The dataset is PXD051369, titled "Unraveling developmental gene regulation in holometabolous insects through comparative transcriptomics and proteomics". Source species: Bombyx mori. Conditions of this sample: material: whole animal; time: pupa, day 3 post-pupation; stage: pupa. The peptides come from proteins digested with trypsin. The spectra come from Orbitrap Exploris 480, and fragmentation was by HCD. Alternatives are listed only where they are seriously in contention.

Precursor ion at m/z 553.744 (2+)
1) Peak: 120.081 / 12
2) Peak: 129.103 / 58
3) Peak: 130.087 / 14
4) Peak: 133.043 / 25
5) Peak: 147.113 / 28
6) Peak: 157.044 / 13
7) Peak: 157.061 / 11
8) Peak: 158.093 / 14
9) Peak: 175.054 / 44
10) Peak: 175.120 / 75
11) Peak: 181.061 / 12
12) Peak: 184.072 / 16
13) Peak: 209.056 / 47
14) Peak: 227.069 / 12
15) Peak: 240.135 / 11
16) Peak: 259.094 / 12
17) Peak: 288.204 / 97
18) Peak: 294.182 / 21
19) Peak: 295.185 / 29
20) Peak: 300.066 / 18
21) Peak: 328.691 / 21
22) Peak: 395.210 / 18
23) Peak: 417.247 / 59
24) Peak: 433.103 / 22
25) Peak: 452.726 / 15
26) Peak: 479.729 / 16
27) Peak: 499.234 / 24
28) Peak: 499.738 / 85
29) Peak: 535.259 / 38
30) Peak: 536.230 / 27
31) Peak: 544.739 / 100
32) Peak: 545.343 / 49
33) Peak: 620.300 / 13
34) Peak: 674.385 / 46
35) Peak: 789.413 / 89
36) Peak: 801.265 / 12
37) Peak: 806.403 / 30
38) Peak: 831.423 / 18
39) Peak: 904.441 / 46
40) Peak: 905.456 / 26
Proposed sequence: [+42.0106]-C[+57.0215]DDEKELR [0.90]
Elemental formula: C43H71N13O19S
Intensity explained: 56%
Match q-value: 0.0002
Measured neutral mass: 1105.473 Da
Order not shown by the fragments: none
Identified fragments:
| m/z | ion |
|---|---|
| 175.12 | y1 +R |
| 288.20 | y2 +L |
| 417.25 | y3 +E |
| 545.34 | y4 +K |
| 674.39 | y5 +E |
| 789.41 | y6 +D |
| 395.21 | y6(2+) |
| 904.44 | y7 +D |
| 452.73 | y7(2+) |
| 433.10 | b3 +[+42.0106]-C[+57.0215]DD |
| 158.09 | y1-NH3 |
| 328.69 | y5-H2O(2+) |
| 300.07 | b2-H2O |
| 175.05 | a1 |
| 544.74 | precursor-H2O(2+) |
| 133.04 | Imm-C(cam) |